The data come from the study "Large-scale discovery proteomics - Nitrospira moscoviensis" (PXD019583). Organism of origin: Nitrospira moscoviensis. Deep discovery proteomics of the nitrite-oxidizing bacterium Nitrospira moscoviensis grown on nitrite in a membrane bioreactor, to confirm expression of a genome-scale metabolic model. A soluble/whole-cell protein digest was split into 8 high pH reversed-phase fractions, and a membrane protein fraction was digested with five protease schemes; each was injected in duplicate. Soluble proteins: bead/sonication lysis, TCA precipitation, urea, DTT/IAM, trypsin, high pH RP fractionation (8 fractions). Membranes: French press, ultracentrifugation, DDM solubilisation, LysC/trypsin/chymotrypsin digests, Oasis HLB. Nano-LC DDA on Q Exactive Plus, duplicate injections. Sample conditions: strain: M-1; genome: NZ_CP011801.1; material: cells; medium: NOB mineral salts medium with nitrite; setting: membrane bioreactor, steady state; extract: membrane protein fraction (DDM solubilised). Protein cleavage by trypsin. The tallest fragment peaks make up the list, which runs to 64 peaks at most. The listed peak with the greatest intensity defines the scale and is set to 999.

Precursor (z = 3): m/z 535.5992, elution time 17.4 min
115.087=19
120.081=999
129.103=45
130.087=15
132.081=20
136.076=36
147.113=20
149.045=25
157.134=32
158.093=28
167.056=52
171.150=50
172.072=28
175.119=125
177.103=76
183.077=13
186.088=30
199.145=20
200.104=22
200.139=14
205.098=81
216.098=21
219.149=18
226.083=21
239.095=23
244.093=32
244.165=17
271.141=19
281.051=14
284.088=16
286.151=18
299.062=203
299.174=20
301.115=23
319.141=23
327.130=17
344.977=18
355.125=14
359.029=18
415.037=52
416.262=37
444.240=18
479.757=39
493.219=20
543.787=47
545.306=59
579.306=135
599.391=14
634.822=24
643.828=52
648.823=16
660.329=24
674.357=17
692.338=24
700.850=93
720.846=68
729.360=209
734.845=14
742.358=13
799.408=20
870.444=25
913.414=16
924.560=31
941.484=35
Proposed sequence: FGNEAQAARDELQR
Conf.: very strong
Mods: none; Monoisotopic mass: 1603.7703 Da; Precursor mass error: +3.4 ppm; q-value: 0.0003; Protein match: Uncharacterized protein (NITMOv2_0954, A0A0K2G8V4); Taxon: Nitrospira moscoviensis; Stretches of unproven order: A8-R9, L12-Q13
Annotated peaks: 120.081: F immonium | 158.093: y1-NH3 | 172.072: internal GN | 175.119: y1 | 177.103: a2 | 200.104: internal AQ | 205.098: b2 | 216.098: internal NE-CO | 226.083: internal NE-H2O | 244.093: internal NE | 271.141: internal AQA | 286.151: y2-NH3 | 301.115: internal GNE | 319.141: b3 | 416.262: y3 | 444.240: y7^2 | 479.757: y8^2 | 543.787: y9^2 | 545.306: y4 | 579.306: y10^2 | 634.822: y11-H2O^2 | 643.828: y11^2 | 660.329: y5 | 692.338: y12-NH3^2 | 700.850: y12^2 | 720.846: y13-NH3^2 | 729.360: y13^2 | 799.408: y6-NH3 | 870.444: y7-NH3 | 941.484: y8-NH3